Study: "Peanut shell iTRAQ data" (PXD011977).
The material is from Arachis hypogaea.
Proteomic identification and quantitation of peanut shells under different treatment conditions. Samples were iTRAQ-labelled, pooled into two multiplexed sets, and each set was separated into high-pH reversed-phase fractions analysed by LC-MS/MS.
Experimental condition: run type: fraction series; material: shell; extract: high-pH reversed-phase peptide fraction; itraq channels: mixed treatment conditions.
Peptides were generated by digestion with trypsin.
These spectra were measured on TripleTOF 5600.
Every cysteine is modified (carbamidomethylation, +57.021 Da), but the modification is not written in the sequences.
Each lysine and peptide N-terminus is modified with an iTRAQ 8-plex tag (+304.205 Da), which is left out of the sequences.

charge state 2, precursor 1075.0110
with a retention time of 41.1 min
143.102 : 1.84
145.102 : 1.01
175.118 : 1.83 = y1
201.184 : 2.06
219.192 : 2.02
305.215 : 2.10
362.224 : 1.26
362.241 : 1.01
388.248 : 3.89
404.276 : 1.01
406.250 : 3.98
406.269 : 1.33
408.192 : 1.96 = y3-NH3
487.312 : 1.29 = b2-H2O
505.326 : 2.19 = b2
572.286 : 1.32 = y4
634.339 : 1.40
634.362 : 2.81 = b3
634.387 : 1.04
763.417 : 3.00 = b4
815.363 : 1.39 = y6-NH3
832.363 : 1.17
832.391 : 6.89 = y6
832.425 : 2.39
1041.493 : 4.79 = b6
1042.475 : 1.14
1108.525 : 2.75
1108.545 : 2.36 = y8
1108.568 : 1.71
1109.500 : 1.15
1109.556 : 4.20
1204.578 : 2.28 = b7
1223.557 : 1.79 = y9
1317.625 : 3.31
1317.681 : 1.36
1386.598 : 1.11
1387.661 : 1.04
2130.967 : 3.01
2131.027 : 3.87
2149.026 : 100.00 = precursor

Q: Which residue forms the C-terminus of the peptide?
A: Arginine (R)

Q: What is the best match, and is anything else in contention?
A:
1. TVEEYDYLPYFYSR	near certain